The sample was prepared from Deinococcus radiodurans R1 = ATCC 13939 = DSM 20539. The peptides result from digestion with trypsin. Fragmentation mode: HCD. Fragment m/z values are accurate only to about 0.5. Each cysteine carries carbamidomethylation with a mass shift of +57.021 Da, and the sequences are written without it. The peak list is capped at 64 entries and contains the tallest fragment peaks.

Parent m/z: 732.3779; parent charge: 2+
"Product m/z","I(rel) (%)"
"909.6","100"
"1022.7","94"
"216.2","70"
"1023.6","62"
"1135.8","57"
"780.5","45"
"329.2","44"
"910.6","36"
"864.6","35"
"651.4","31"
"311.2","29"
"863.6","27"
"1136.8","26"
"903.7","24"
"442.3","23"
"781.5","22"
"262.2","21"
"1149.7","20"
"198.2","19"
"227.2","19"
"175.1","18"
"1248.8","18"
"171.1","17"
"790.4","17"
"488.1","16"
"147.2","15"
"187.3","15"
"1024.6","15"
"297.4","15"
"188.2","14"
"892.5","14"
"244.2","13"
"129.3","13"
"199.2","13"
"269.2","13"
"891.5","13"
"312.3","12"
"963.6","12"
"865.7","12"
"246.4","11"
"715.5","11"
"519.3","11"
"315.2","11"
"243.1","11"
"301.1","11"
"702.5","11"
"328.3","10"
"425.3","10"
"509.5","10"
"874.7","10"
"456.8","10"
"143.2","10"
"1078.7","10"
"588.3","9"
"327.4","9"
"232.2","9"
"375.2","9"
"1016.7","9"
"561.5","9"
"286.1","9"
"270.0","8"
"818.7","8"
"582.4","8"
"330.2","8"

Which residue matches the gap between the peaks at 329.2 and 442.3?
Observed difference: 113.1. Matching residue: leucine or isoleucine (L/I). Residue mass: 113.1.

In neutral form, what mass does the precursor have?
The m/z less the proton mass (1.00728), all multiplied by 2, is 1462.741 Da.

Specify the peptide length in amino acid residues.
The peptide has 12 residues.

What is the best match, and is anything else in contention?
- NTLLLEEYNQAR (very high)

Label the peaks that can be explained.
{"909.6": "y7", "1022.7": "y8", "216.2": "b2", "1023.6": "y8 iso1", "1135.8": "y9", "780.5": "y6", "329.2": "b3", "910.6": "y7 iso1", "651.4": "y5", "311.2": "b3-H2O", "1136.8": "y9 iso1", "442.3": "b4", "781.5": "y6 iso1", "198.2": "b2-H2O", "175.1": "y1", "1248.8": "y10", "892.5": "y7-NH3", "891.5": "y7-H2O", "246.4": "y2", "425.3": "b4-NH3"}

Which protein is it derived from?
peptidoglycan glycosyltransferase (DR_1417, Q9RUG9), residues 150 to 161.